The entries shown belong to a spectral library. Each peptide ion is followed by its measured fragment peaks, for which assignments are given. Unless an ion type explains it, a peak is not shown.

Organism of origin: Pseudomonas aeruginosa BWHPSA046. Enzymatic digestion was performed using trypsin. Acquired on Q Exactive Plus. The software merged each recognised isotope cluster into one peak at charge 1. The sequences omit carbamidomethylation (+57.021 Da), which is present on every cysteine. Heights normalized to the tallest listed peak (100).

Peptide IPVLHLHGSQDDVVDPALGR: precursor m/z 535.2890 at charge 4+
175.119 <4> [y1]
183.150 <3> [a2]
211.144 <5> [b2]
232.141 <2> [y2]
284.124 <3> [int(DPA)]
310.212 <5> [b3]
314.675 <3> [y6 2+]
416.262 <16> [y4]
438.226 <2> [b12 3+]
513.315 <100> [y5]
560.352 <2> [b5]
628.340 <18> [y6]
647.834 <2> [b12-H2O 2+]
727.410 <7> [y7]
810.501 <2> [b7]
1082.609 <2> [b10]
1197.635 <6> [b11]
1312.666 <87> [b12]
1383.737 <7> [a13]
1411.733 <12> [b13]
Match confidence: 99%

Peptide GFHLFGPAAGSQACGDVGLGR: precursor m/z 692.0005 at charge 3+
158.092 <8> [y1-NH3]
175.119 <29> [y1]
216.098 <10> [int(SQ)]
226.118 <8> [int(GPA)]
228.134 <23> [int(GLG)]
232.142 <12> [y2]
342.156 <16> [b3]
402.246 <28> [y4]
417.204 <9> [y8 2+]
455.241 <11> [b4]
501.315 <22> [y5]
507.745 <10> [y10-H2O 2+]
521.761 <12> [b11 2+]
659.338 <26> [b6]
673.363 <78> [y7]
827.417 <16> [b8]
833.393 <100> [y8]
904.427 <76> [y9]
1824.829 <11> [b19-H2O]
Match confidence: 99%

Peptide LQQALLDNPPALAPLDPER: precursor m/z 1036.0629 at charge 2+
175.119 <6> [y1]
200.104 <4> [int(QA)]
225.124 <2> [b2-NH3]
242.150 <9> [b2]
257.124 <3> [int(QQ)]
298.213 <3> [int(ALL)]
313.188 <5> [int(QAL)]
328.161 <2> [int(QQA)]
370.209 <9> [b3]
379.236 <2> [int(PPAL)]
401.213 <48> [y3]
423.234 <2> [b4-H2O]
424.220 <5> [b4-NH3]
426.272 <4> [int(QALL)]
441.245 <11> [b4]
450.274 <2> [int(PPALA)]
516.239 <3> [y4]
526.336 <3> [a5]
537.304 <3> [b5-NH3]
554.330 <11> [b5]
667.418 <5> [b6]
726.377 <33> [y6]
782.440 <5> [b7]
797.417 <15> [y7]
879.459 <5> [b8-NH3]
896.489 <3> [b8]
910.497 <6> [y8]
1078.585 <19> [y10]
1175.641 <100> [y11]
1289.683 <27> [y12]
1404.708 <29> [y13]
1517.796 <24> [y14]
1630.878 <9> [y15]
1701.916 <4> [y16]
Match confidence: 99%